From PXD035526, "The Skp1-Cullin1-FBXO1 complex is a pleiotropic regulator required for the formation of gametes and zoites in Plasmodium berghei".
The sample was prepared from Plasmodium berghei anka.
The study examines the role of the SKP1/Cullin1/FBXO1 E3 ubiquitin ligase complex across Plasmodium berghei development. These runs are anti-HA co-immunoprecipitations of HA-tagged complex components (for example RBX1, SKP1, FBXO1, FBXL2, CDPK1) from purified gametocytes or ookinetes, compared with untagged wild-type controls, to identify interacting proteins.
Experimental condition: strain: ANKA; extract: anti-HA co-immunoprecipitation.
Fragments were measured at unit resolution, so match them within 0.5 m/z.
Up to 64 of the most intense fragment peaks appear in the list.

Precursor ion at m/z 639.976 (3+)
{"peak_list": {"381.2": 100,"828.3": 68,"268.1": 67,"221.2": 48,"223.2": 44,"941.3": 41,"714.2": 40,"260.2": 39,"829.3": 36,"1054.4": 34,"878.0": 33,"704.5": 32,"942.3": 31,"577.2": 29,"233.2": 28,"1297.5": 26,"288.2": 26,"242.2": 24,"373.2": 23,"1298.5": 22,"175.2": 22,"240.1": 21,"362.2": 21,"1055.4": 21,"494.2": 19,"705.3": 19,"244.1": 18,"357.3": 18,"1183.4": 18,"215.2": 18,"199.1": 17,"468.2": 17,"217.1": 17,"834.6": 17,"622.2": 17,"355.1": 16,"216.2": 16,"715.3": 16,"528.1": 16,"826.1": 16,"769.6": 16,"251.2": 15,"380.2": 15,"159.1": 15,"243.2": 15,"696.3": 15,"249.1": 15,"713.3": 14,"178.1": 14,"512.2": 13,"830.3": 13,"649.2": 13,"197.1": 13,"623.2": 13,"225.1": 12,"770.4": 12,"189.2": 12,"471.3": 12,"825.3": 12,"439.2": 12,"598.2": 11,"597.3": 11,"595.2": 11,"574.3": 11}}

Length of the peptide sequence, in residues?
15 amino acid residues.

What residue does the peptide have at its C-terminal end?
Arginine, R.

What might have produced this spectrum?
YSELQNELINHC(+57.02)EIR
Assignment confidence: 99%
Not ruled out: nothing close

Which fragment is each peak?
[(828.3, "y6+"), (223.2, "a2+"), (941.3, "y7+"), (714.2, "y5+"), (829.3, "y6+ 13C"), (1054.4, "y8+"), (878.0, "y14++"), (942.3, "y7+ 13C"), (577.2, "y4+"), (1297.5, "y10+"), (288.2, "y2+"), (1298.5, "y10+ 13C"), (175.2, "y1+"), (1055.4, "y8+ 13C"), (1183.4, "y9+"), (834.6, "y13++"), (715.3, "y5+ 13C"), (528.1, "y8++"), (251.2, "b2+"), (380.2, "b3+"), (696.3, "y5-H2O+"), (713.3, "y11++"), (649.2, "y10++"), (471.3, "y7++")]

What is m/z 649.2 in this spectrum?
The m/z 649.2 peak is y10++, meaning the last 10 residues (NELINHCEIR), charge 2+.

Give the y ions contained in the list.
y1, y2, y4, y5, y6, y7, y8, y9, y10, y11, y13 and y14.